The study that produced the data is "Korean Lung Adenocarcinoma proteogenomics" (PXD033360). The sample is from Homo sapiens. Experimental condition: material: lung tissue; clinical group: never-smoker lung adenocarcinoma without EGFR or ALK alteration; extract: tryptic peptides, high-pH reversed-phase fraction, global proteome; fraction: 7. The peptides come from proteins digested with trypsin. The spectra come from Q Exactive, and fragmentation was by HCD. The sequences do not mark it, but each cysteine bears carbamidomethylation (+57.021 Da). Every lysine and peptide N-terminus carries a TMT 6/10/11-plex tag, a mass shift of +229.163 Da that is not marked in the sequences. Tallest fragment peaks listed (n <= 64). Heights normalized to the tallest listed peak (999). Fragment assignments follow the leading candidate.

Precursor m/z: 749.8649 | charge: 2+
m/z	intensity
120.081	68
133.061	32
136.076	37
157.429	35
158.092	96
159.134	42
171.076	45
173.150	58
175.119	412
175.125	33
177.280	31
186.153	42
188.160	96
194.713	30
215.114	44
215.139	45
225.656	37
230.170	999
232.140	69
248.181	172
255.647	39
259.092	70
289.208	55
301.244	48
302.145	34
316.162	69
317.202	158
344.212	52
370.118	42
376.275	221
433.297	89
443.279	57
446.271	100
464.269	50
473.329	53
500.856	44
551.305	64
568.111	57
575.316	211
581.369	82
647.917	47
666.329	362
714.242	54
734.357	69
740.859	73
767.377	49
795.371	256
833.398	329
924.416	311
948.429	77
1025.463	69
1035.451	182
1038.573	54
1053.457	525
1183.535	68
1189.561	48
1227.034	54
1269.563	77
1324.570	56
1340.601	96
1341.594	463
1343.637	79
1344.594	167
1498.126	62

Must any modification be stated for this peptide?
Negative.

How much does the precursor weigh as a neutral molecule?
With 1.00728 as the proton mass, (m/z − 1.00728) × 2 = 1497.715 Da.

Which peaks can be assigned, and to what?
[(175.119, "y1 +R"), (232.140, "y2 +G"), (446.271, "y4 +LT"), (575.316, "y5 +E"), (833.398, "y7 +EE"), (948.429, "y8 +D"), (1035.451, "y9 +S"), (317.202, "b1 +S"), (464.269, "b2 +F"), (551.305, "b3 +S"), (666.329, "b4 +D"), (795.371, "b5 +E"), (924.416, "b6 +E"), (1053.457, "b7 +E"), (158.092, "y1-NH3"), (215.114, "y2-NH3"), (316.162, "y3-NH3"), (289.208, "a1"), (767.377, "a5"), (1025.463, "a7"), (740.859, "prec-H2O 2+"), (215.139, "internal LT"), (259.092, "internal EE"), (120.081, "F immonium"), (230.170, "cleaved tag")]

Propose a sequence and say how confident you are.
SFSDEEELTGR
Certainty: near certain, 99%

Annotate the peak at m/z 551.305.
For m/z 551.305, the assignment is b3: the first 3 residues (SFS), charge 1+.

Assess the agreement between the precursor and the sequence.
m/z calculated: 749.8648. Resulting error: +0.2 ppm.